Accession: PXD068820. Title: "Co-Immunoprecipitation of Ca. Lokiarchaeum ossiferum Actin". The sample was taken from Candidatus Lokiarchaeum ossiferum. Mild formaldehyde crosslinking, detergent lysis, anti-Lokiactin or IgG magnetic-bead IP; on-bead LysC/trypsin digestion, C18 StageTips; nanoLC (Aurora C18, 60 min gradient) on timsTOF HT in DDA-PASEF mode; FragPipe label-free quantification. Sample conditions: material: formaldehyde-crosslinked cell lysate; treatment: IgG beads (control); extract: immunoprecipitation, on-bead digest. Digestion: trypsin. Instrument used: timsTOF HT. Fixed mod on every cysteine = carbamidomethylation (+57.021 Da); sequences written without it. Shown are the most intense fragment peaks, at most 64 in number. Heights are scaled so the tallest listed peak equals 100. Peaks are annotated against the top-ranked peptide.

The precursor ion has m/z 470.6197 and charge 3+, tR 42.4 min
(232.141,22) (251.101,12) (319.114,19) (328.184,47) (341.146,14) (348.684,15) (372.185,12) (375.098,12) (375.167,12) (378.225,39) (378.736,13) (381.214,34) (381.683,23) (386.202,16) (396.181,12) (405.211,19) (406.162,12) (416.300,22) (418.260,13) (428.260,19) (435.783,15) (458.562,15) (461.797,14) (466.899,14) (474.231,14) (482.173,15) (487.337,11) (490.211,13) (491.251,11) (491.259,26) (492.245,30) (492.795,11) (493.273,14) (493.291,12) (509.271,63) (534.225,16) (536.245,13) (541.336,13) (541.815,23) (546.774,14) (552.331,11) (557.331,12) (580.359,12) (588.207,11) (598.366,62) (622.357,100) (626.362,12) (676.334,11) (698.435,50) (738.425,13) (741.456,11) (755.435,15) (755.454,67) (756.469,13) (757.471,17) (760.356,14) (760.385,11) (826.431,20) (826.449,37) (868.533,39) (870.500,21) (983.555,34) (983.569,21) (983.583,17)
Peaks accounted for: 416.300 y3 +IRK, 487.337 y4 +A, 698.435 y6 +PN, 755.454 y7 +G, 868.533 y8 +L, 983.569 y9 +D, 541.815 y10 2+ +V, 598.366 y11 2+ +L, 738.425 y7-NH3, 552.331 int. PNAIR
Suggested sequence: TILVDLGPNAIRK
Chance of being right: 99%
Monoisotopic mass: 1408.8402 Da; Precursor error: -2.1 ppm; Cleavages seen: 8 of 12; From protein: Tubulin-like protein CetZ (NEF87_004370, A0ABY6HX27); Position in protein: 61-73